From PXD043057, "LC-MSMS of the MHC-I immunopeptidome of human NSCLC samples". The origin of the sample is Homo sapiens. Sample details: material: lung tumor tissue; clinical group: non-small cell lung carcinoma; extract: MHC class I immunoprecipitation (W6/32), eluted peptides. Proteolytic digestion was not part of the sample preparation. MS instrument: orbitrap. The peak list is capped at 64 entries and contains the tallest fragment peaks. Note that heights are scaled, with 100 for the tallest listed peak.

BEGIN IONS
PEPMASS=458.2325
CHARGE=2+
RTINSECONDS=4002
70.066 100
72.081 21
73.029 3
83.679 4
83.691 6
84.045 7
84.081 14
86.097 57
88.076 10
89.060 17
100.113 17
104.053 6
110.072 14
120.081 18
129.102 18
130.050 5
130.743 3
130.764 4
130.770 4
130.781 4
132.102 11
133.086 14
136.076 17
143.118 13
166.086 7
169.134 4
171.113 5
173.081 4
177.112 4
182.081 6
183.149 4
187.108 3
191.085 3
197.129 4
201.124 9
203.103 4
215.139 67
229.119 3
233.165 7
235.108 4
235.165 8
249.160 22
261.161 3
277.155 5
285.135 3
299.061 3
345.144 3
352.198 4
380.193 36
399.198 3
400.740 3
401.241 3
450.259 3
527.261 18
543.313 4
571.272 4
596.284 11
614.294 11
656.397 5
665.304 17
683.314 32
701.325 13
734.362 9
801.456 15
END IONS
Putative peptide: (ac)-SIHFSSPV
Conf.: firm, 98%
Theoretical neutral mass: 914.4498 Da; Error: +0.7 ppm; Explained intensity: 55%; Backbone bonds with an ion: 5 of 7; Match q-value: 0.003; Taxon: Homo sapiens
Fragment assignments: 70.066: imm P, 215.139: y(2), 86.097: imm L/I, 380.193: b(3), 683.314: b(6)-H2O, 72.081: imm V, 527.261: b(4), 120.081: imm F, 110.072: imm H, 701.325: b(6), 596.284: b(5)-H2O, 614.294: b(5), 130.050: b(1), 235.108: FS internal, 197.129: y(2)-H2O, 352.198: a(3), 285.135: HF internal